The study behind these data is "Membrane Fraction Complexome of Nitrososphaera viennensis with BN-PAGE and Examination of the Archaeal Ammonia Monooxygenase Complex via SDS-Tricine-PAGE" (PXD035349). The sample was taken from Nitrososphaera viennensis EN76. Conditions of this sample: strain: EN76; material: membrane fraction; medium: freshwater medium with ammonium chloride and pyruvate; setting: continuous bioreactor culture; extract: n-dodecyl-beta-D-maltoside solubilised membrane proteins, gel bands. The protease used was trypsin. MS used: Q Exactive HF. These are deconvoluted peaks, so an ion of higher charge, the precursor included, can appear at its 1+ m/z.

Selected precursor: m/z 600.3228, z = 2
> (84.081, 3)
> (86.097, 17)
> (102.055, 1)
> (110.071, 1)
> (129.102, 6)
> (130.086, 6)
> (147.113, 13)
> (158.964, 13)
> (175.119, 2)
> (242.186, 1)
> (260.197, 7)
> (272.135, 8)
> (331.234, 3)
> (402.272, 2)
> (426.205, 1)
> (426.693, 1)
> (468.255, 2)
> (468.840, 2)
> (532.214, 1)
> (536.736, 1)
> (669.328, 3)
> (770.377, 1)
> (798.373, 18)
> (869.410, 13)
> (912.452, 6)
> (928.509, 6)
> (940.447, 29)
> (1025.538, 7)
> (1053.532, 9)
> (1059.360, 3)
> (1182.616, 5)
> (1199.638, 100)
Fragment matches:
y1 +K: 147.113
y2 +I: 260.197
y3 +A: 331.234
y4 +A: 402.272
y9: 928.509
b2 +RD: 272.135
b4 +PV: 468.255
b6 +SN: 669.328
b7 +E: 798.373
b8 +A: 869.410
b9 +A: 940.447
b10 +I: 1053.532
y1-H2O: 129.102
y1-NH3: 130.086
y2-H2O: 242.186
b8-H2O²⁺: 426.205
b8-NH3²⁺: 426.693
a7: 770.377
a9: 912.452
a10: 1025.538
precursor: 1199.638
immonium K-NH3: 84.081
immonium L/I: 86.097
immonium E: 102.055
Interpretation: RDPVSNEAAIK
Confidence: 0.99
Elemental formula: C50H86N16O18
Calculated mass: 1198.6306 Da
Mass error: +0.4 ppm
Source protein: NADH-quinone oxidoreductase subunit N (nuoN, A0A060HFK6)
Residues: 155-165
Observed mass: 1198.631 Da